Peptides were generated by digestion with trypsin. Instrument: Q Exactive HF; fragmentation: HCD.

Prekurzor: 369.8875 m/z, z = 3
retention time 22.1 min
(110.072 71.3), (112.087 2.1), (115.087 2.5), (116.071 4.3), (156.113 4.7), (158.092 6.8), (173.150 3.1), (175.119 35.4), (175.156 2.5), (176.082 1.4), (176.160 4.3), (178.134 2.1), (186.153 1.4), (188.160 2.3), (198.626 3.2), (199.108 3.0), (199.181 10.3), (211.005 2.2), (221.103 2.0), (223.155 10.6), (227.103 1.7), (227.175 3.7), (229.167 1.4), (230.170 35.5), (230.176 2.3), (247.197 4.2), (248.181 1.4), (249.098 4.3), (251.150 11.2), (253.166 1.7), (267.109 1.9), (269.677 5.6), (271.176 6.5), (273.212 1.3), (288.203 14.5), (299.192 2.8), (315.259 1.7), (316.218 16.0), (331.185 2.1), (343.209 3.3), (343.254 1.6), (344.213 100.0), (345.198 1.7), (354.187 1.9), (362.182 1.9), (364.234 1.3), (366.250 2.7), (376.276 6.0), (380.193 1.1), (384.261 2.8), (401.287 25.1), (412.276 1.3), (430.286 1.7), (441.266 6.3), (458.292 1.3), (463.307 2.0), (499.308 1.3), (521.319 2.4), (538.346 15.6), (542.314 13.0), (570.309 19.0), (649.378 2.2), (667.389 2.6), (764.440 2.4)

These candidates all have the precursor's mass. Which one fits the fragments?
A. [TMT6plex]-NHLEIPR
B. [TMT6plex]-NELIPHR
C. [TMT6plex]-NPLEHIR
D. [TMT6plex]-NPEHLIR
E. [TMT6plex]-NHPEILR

Option D, [TMT6plex]-NPEHLIR. Ion matches (b and y): 3 for A, 3 for B, 6 for C, 11 for D and 6 for E.

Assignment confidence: 0.99
Interpreted peaks:
- imm H, 110.072
- imm R-17, 112.087
- y1-17, 158.092
- y1, 175.119
- int PE-28, 199.108
- int LI-28, 199.181
- int HL-28, 223.155
- int PE, 227.103
- int LI, 227.175
- cleaved tag, 230.170
- int EH-18, 249.098
- int HL, 251.150
- int EH, 267.109
- y4^2, 269.677
- y2-17, 271.176
- y2, 288.203
- a1, 316.218
- b1, 344.213
- b4^2, 354.187
- int EHL-18, 362.182
- int HLI, 364.234
- int EHL, 380.193
- y3-17, 384.261
- y3, 401.287
- b2, 441.266
- y4-17, 521.319
- y4, 538.346
- a3, 542.314
- b3, 570.309
- y5-18, 649.378
- y5, 667.389
- y6, 764.440